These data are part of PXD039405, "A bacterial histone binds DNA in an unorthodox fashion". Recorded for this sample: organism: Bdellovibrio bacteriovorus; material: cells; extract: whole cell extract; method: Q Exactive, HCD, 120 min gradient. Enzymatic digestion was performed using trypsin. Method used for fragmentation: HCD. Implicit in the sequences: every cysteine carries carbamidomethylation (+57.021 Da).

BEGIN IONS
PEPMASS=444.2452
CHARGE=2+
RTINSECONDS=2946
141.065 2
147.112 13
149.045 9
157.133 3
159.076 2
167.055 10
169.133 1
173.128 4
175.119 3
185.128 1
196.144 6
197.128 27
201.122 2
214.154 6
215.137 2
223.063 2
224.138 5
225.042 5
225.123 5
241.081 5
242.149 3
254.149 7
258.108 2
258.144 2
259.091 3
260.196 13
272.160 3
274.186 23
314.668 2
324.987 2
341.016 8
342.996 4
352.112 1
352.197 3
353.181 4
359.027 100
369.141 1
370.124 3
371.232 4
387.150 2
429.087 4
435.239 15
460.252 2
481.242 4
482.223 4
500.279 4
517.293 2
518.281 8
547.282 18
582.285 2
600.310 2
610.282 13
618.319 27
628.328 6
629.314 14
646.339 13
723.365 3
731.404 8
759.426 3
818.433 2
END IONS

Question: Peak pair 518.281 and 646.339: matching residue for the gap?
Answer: Subtraction gives 128.058, which matches the residue mass of glutamine (Q) (128.059).

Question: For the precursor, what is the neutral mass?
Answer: Neutral mass: 886.476 Da; formula: (m/z − 1.00728) × 2.

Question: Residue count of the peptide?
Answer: The peptide has 7 residues.

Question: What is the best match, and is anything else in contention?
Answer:
- QLQEELK - 0.99

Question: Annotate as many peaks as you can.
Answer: 147.112 (y1), 214.154 (a2), 224.138 (b2-H2O), 225.123 (b2-NH3), 242.149 (b2), 260.196 (y2), 314.668 (y5-H2O 2+), 352.197 (b3-H2O), 353.181 (b3-NH3), 369.141 (int QEE-H2O), 371.232 (y3-H2O), 387.150 (int QEE), 435.239 (p-H2O 2+), 481.242 (b4-H2O), 482.223 (b4-NH3), 518.281 (y4), 610.282 (b5-H2O), 628.328 (y5-H2O), 629.314 (y5-NH3), 646.339 (y5), 723.365 (b6-H2O), 759.426 (y6)
Further peaks fit a co-eluting peptide: ASLASADVR/2 at m/z 445.24, with 159.076 (b2), 175.119 (y1), 272.160 (b3), 274.186 (y2), 460.252 (y4), 547.282 (y5), 618.319 (y6), 731.404 (y7), 818.433 (y8)